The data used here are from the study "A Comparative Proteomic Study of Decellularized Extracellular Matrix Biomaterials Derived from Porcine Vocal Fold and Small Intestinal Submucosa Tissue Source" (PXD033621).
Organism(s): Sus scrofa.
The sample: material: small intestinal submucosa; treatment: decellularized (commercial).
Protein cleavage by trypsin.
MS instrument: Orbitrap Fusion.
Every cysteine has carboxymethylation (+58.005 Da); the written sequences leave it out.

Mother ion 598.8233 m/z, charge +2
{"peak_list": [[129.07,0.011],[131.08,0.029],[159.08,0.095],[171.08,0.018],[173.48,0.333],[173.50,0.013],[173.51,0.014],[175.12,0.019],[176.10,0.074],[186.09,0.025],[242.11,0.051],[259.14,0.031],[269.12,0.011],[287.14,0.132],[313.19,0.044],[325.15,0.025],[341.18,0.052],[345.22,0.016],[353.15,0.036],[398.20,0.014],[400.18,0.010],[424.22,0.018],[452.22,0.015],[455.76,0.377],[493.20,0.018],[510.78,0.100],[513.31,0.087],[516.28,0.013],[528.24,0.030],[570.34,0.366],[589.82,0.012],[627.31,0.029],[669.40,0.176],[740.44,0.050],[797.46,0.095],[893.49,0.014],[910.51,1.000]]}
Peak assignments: 910.51 y10; 455.76 y10++; 570.34 y6; 669.40 y7; 287.14 b3; 797.46 y9; 159.08 b2; 513.31 y5; 341.18 int P(ox)GAV; 242.11 int QP(ox); 740.44 y8; 259.14 a3; 528.24 b6; 131.08 a2; 627.31 b7; 186.09 int GQ; 175.12 y1; 171.08 int P(ox)G; 345.22 y3; 893.49 y10-NH3; 398.20 int P(ox)GAVG; 589.82 prec-H2O++; 129.07 int GA; 269.12 b3-H2O; 400.18 b4
Sequences that fit: {"TGQP(ox)GAVGPAGIR": "very likely"}
Mods: oxidation on P4
Theoretical neutral mass: 1195.6309 Da
Explained intensity: 80%
Bonds covered: 9 of 12
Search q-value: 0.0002
Source protein: Collagen type I alpha 2 chain (COL1A2, A0A8W4FM91)
Position in protein: 1070-1082
Order not fixed by the main ion series: T1-G2, P9-A10, G11-I12